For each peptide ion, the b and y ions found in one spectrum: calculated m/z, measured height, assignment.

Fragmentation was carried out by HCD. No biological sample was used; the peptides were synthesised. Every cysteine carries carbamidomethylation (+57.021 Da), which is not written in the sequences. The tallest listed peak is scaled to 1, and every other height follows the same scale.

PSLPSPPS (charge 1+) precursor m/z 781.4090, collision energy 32
185.0921 = 0.060 [b2+]
203.1026 = 0.090 [y2+]
298.1761 = 0.060 [b3+]
300.1554 = 1.000 [y3+]
387.1874 = 0.040 [y4+]
395.2289 = 0.050 [b4+]
482.2609 = 0.050 [b5+]
484.2402 = 0.150 [y5+]
579.3137 = 0.020 [b6+]
597.3243 = 0.040 [y6+]

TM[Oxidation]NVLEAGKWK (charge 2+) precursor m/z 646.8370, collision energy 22
147.1128 = 0.160 [y1+]
249.0903 = 0.570 [b2+]
333.1921 = 0.280 [y2+]
363.1333 = 0.240 [b3+]
461.2871 = 0.030 [y3+]
462.2017 = 0.640 [b4+]
518.3085 = 0.160 [y4+]
522.7955 = 0.100 [y9++]
573.7842 = 0.050 [b10++]
575.2858 = 0.160 [b5+]
589.3456 = 0.360 [y5+]
596.3132 = 0.200 [y10++]
704.3284 = 0.120 [b6+]
718.3882 = 0.410 [y6+]
775.3655 = 0.080 [b7+]
831.4723 = 1.000 [y7+]
930.5407 = 0.170 [y8+]
960.4819 = 0.100 [b9+]
1044.5836 = 0.710 [y9+]
1146.5612 = 0.120 [b10+]

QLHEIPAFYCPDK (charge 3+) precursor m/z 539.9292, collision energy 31
147.1128 = 0.230 [y1+]
262.1397 = 0.100 [y2+]
311.1714 = 0.040 [b5++]
341.6469 = 0.100 [y5++]
359.1925 = 1.000 [y3+]
359.6978 = 0.180 [b6++]
379.2088 = 0.110 [b3+]
395.2163 = 0.030 [b7++]
415.1811 = 0.090 [y6++]
499.2260 = 0.270 [y8++]
508.2514 = 0.430 [b4+]
519.2231 = 0.500 [y4+]
621.3355 = 0.720 [b5+]
682.2865 = 0.640 [y5+]
789.4254 = 0.320 [b7+]
829.3549 = 0.670 [y6+]
900.3920 = 0.360 [y7+]
936.4938 = 0.110 [b8+]
997.4448 = 0.180 [y8+]

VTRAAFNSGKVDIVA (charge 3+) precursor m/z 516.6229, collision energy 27
189.1234 = 0.110 [y2+]
201.1234 = 0.050 [b2+]
357.2245 = 0.040 [b3+]
428.2616 = 0.020 [b4+]
499.2987 = 0.110 [b5+]
516.3028 = 0.360 [y5+]
566.3171 = 0.120 [b11++]
623.8306 = 0.610 [b12++]
646.3671 = 0.100 [b6+]
674.3726 = 0.030 [y13++]
680.3726 = 1.000 [b13++]
729.9068 = 0.120 [b14++]
760.4100 = 0.090 [b7+]
788.4512 = 0.020 [y8+]
847.4421 = 0.040 [b8+]
904.4636 = 0.070 [b9+]
1032.5585 = 0.030 [b10+]

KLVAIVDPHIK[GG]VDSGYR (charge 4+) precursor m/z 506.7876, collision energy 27
175.1190 = 0.050 [y1+]
241.6215 = 0.040 [y4++]
242.1863 = 0.050 [b2+]
338.1823 = 0.030 [y2+]
341.2547 = 0.100 [b3+]
395.2037 = 0.260 [y3+]
412.2918 = 0.310 [b4+]
429.2264 = 0.590 [y10+++]
469.7382 = 0.050 [y7++]
476.6293 = 0.020 [b12+++]
482.2358 = 0.610 [y4+]
487.2951 = 0.040 [b9++]
514.9716 = 0.040 [b13+++]
525.3759 = 0.500 [b5+]
526.2802 = 0.060 [y8++]
594.8096 = 0.170 [y9++]
597.2627 = 0.460 [y5+]
624.4443 = 0.080 [b6+]
643.3360 = 1.000 [y10++]
696.3311 = 0.180 [y6+]
700.8495 = 0.240 [y11++]
739.4713 = 0.940 [b7+]
750.3837 = 0.370 [y12++]
806.9257 = 0.080 [y13++]
842.4443 = 0.130 [y14++]
938.4690 = 0.060 [y7+]
1051.5531 = 0.040 [y8+]

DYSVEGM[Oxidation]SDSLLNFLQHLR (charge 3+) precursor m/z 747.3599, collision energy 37
175.1190 = 0.330 [y1+]
279.0975 = 0.610 [b2+]
288.2030 = 0.230 [y2+]
366.1296 = 0.250 [b3+]
425.2619 = 0.390 [y3+]
520.8036 = 0.050 [y8++]
553.3205 = 0.510 [y4+]
620.8617 = 0.040 [y10++]
666.4045 = 0.480 [y5+]
678.3751 = 0.040 [y11++]
721.8912 = 0.060 [y12++]
813.4730 = 0.430 [y6+]
823.9196 = 0.060 [y14++]
888.4409 = 0.060 [y15++]
927.5159 = 1.000 [y7+]
1040.6000 = 0.710 [y8+]
1153.6841 = 0.220 [y9+]
1240.7161 = 0.300 [y10+]
1355.7430 = 0.150 [y11+]
1442.7750 = 0.200 [y12+]